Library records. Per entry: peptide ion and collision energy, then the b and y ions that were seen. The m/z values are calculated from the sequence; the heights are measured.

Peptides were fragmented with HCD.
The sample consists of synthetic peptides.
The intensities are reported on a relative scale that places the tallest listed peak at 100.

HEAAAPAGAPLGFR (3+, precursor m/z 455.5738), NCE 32
175.119 [10%] <y1>
205.095 [2%] <b4++>
240.614 [1%] <b5++>
246.650 [1%] <y4++>
267.109 [13%] <b2>
289.140 [30%] <b6++>
295.176 [41%] <y5++>
322.187 [2%] <y2>
324.659 [12%] <b7++>
330.695 [1%] <y6++>
338.146 [7%] <b3>
353.169 [3%] <b8++>
379.209 [32%] <y3>
388.688 [1%] <b9++>
409.183 [17%] <b4>
443.251 [2%] <y9++>
480.220 [100%] <b5>
492.293 [32%] <y4>
577.273 [1%] <b6>
589.346 [100%] <y5>
648.310 [3%] <b7>
660.383 [4%] <y6>
705.331 [33%] <b8>
717.404 [29%] <y7>
776.369 [7%] <b9>
788.441 [11%] <y8>
873.421 [1%] <b10>
885.494 [1%] <y9>

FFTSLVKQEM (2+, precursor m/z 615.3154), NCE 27
150.058 [42%] <y1>
279.101 [6%] <y2>
295.144 [100%] <b2>
396.192 [26%] <b3>
407.159 [12%] <y3>
468.247 [9%] <y8++>
476.269 [4%] <b8++>
535.254 [62%] <y4>
540.790 [6%] <b9++>
596.308 [7%] <b5>
634.323 [50%] <y5>
695.376 [6%] <b6>
747.407 [28%] <y6>
834.439 [33%] <y7>
935.487 [81%] <y8>
1080.572 [12%] <b9>
1082.555 [13%] <y9>

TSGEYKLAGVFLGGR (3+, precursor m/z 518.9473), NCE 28
175.119 [6%] <y1>
189.087 [41%] <b2>
201.627 [7%] <y4++>
232.140 [4%] <y2>
246.108 [2%] <b3>
275.161 [20%] <y5++>
289.162 [92%] <y3>
324.695 [2%] <y6++>
375.151 [6%] <b4>
402.246 [74%] <y4>
425.719 [1%] <b8++>
454.230 [3%] <b9++>
503.764 [3%] <b10++>
509.314 [13%] <y10++>
538.214 [4%] <b5>
549.314 [99%] <y5>
577.298 [1%] <b11++>
590.846 [22%] <y11++>
648.383 [8%] <y6>
655.367 [7%] <y12++>
662.351 [9%] <b13++>
666.309 [4%] <b6>
683.878 [100%] <y13++>
705.404 [44%] <y7>
727.394 [47%] <y14++>
776.441 [41%] <y8>
779.393 [6%] <b7>
850.430 [5%] <b8>
889.525 [30%] <y9>
907.452 [28%] <b9>
1006.520 [23%] <b10>
1017.620 [4%] <y10>
1153.589 [7%] <b11>
1180.684 [1%] <y11>

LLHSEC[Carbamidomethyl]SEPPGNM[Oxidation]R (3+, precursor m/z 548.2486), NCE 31
175.119 [2%] <y1>
227.175 [1%] <b2>
295.639 [20%] <y5++>
344.166 [100%] <y6++>
364.234 [10%] <b3>
370.673 [2%] <b6++>
414.189 [2%] <b7++>
436.197 [1%] <y3>
451.266 [3%] <b4>
478.711 [2%] <b8++>
493.219 [8%] <y4>
580.309 [7%] <b5>
590.271 [49%] <y5>
687.324 [46%] <y6>
740.340 [11%] <b6>
816.367 [1%] <y7>
827.372 [9%] <b7>
956.414 [21%] <b8>